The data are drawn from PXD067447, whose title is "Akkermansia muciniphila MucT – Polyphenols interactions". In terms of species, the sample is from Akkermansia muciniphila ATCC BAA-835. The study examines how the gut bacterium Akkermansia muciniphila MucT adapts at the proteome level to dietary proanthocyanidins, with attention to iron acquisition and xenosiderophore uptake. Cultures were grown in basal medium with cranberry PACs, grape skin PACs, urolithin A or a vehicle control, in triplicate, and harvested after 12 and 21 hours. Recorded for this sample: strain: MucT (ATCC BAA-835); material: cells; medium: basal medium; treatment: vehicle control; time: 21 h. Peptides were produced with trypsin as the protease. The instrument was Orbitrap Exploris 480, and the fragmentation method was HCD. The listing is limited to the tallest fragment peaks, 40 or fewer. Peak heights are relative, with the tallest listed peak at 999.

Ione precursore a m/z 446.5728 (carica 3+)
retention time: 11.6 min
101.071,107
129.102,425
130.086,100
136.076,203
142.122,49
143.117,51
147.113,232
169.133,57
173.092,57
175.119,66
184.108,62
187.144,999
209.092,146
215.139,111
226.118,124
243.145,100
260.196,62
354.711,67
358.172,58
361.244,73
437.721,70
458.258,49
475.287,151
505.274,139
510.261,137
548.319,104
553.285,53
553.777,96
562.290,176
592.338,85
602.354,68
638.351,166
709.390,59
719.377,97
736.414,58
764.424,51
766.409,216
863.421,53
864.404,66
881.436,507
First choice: TINKN[Deamidated]GAYNTLK
Certainty: high
Mods: deamidation on N5
Elemental formula: C58H96N16O20
Error: -1.6 ppm
Bond coverage: 10 of 11
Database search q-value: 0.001
Protein's organism: Akkermansia muciniphila
Precursor neutral mass: 1336.697 Da
Ions assigned:
| m/z | ion |
|---|---|
| 129.10 | y1-H2O+ |
| 130.09 | y1-NH3+ |
| 136.08 | Y immonium |
| 147.11 | y1+ |
| 187.14 | a2+ |
| 215.14 | b2+ |
| 243.15 | int(NK) |
| 260.20 | y2+ |
| 358.17 | int(NKN[Deamidated]) |
| 361.24 | y3+ |
| 458.26 | y4-NH3+ |
| 475.29 | y4+ |
| 505.27 | y9++ |
| 553.29 | y10-H2O++ |
| 553.78 | y10-NH3++ |
| 562.29 | y10++ |
| 638.35 | y5+ |
| 709.39 | y6+ |
| 766.41 | y7+ |
| 863.42 | b8+ |
| 864.40 | y8-NH3+ |
| 881.44 | y8+ |